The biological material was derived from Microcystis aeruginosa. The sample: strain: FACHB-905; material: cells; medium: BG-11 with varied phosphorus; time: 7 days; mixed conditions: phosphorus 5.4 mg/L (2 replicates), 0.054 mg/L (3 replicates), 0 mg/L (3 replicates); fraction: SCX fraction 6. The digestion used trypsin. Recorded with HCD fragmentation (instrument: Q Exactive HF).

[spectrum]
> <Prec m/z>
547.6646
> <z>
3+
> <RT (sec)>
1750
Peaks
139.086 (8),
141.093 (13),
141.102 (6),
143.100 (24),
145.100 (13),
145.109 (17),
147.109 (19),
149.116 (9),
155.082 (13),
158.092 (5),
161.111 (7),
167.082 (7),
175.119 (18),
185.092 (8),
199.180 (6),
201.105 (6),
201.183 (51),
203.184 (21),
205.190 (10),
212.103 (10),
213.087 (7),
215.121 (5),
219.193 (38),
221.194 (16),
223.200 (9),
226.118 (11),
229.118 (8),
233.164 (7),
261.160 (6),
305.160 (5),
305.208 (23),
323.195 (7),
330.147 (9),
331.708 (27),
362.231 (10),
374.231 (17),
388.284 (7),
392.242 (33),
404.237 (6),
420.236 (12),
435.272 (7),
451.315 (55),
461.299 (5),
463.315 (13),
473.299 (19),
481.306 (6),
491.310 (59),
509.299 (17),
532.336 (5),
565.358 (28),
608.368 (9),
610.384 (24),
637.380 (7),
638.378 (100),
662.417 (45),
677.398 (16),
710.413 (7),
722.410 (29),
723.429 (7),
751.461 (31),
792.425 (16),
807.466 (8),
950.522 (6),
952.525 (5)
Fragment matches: 638.38 b3, 491.31 b2, 451.32 y1, 392.24 b1, 751.46 b4, 565.36 y2, 331.71 y3 2+, 610.38 a3, 305.21 intact tag, 473.30 b2-H2O, 463.32 a2, 212.10 internal PN, 185.09 internal DP-CO, 229.12 internal ID, 323.20 y3-NH3 2+, 233.16 internal FI-CO, 213.09 internal DP, 261.16 internal FI
Suggested sequence: [iTRAQ8plex]-SVFIIDPNK[iTRAQ8plex]
Confidence in the match: 0.99
Alternative assignments: n/a
Modified residues: an iTRAQ 8-plex tag on the N-terminus and an iTRAQ 8-plex tag on K9; Cleavages seen: 7 of 8; Source protein: Peroxiredoxin (MAE_36510, B0JNP3); Protein positions: 123-131